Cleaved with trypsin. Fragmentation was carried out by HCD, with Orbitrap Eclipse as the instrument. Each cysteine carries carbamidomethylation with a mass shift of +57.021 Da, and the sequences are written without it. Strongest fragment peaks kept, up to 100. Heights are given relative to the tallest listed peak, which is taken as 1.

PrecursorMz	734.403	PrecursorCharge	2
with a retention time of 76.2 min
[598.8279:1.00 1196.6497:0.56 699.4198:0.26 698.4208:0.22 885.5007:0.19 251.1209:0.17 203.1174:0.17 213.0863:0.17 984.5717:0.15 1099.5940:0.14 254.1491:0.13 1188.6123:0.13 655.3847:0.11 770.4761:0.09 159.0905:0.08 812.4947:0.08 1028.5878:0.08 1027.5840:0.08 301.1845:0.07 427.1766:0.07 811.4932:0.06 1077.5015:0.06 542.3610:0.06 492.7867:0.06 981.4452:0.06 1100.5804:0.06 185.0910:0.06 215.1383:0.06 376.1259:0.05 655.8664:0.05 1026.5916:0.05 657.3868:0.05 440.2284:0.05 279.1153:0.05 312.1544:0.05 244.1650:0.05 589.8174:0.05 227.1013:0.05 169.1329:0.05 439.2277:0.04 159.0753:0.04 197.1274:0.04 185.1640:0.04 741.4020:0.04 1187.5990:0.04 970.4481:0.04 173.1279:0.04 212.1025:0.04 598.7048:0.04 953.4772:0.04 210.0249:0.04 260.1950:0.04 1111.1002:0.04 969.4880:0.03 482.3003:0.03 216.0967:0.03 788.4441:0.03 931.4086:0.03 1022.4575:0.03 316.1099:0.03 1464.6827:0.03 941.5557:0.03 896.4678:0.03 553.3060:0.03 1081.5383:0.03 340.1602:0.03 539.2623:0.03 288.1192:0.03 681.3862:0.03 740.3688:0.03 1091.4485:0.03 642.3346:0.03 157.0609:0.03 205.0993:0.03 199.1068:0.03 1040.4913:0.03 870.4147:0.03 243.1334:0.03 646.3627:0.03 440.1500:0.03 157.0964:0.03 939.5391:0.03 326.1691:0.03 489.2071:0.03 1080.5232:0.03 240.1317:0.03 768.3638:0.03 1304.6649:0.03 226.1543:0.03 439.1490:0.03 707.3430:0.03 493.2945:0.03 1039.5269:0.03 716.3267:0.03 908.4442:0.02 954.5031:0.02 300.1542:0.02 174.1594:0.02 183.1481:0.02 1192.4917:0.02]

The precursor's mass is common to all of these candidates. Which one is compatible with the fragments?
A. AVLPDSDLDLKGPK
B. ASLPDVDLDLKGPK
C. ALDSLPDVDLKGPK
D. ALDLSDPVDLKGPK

B, i.e. ASLPDVDLDLKGPK. b and y ions that find a matching peak: 7 for A, 13 for B, 7 for C and 7 for D.

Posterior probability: 0.99
Ions assigned: 244.1650 [y2 +PK], 301.1845 [y3 +G], 542.3610 [y5 +LK], 657.3868 [y6 +D], 770.4761 [y7 +L], 885.5007 [y8 +D], 984.5717 [y9 +V], 492.7867 [y9^2], 1099.5940 [y10 +D], 1196.6497 [y11 +P], 598.8279 [y11^2], 159.0753 [b2 +AS], 1039.5269 [b10], 226.1543 [y2-H2O], 589.8174 [y11-H2O^2], 646.3627 [y12-H2O^2], 254.1491 [b3-H2O], 908.4442 [b9-H2O], 1304.6649 [b13-NH3], 185.0910 [int(PD-CO)], 213.0863 [int(PD)], 312.1544 [int(PDV)], 326.1691 [int(LPD)]